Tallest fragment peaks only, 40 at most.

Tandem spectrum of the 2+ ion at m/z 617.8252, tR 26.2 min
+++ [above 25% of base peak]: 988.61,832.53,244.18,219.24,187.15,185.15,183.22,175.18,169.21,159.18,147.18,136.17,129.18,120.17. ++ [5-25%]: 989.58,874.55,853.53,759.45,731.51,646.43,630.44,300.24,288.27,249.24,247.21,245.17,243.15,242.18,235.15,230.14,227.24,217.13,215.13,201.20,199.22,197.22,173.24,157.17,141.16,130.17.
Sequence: FVNDLQTELR
Chance of being right: 0.99
Runners-up: none in contention
PTMs: none | Elemental formula: C54H87N15O18 | Theoretical neutral mass: 1233.6354 Da | Error: +0.4 ppm | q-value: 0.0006 | Protein: Golgin subfamily B member 1 isoform X1 (LOC724634, A0A7M7MX16) | Protein's organism: Apis mellifera | Order not shown by the fragments: F1-V2, Q6-E8
Peak identities:
y1 175.18
y2 288.27
y5 646.43
y6 759.45
y7 874.55
y8 988.61
b2 247.21
y1-H2O 157.17
a2 219.24
y8 iso1 989.58

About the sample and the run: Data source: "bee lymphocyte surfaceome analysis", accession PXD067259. Taxon: Apis mellifera. Digestion: trypsin. The instrument was Orbitrap Exploris 240, and the fragmentation method was HCD. Low-resolution MS/MS; allow 0.5 m/z on fragment masses.